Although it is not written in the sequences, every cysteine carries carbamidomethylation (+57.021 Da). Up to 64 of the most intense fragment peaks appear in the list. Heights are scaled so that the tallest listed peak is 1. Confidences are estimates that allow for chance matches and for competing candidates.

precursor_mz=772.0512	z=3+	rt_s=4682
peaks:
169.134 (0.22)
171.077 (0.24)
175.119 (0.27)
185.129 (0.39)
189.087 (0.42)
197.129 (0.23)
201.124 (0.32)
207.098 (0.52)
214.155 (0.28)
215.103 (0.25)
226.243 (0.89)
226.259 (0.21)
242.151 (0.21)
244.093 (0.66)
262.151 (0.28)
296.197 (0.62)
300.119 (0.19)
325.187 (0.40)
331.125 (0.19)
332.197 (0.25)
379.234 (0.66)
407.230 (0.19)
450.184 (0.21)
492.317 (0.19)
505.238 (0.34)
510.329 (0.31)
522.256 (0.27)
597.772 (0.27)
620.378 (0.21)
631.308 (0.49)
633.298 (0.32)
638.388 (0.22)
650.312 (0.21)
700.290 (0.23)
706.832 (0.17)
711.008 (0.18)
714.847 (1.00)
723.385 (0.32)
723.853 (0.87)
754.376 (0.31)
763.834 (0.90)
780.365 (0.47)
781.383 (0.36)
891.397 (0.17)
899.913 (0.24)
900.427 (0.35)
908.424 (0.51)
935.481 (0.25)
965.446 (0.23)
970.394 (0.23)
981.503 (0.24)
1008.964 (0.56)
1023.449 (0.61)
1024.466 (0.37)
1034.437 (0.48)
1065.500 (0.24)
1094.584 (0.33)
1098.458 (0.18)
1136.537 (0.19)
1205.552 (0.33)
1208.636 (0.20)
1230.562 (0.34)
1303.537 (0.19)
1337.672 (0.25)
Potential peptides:
1. IAISMNESETGFVSSTEVEKR 90%
Modified residues: none
Elemental formula: C97H160N26O37S
Explained intensity: 9%
Bond coverage: 5 of 20
Measured neutral mass: 2313.132 Da
Order not shown by the fragments: I1-A2, M5-V13, S14-K20
Ion assignments: 175.119 (y1), 935.481 (y8), 965.446 (y17^2+), 1008.964 (y18^2+), 1065.500 (y19^2+), 185.129 (b2)

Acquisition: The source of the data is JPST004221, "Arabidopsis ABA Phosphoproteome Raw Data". The material is from Arabidopsis thaliana. Sample conditions: strain: Col-0; genotype: wild type; material: shoot; treatment: abscisic acid (ABA); dose: 50 µM; time: 90 min; extract: phosphopeptide enrichment (HAMMOC). Digestion: trypsin. The measurements used Q Exactive as the mass spectrometer and HCD for fragmentation.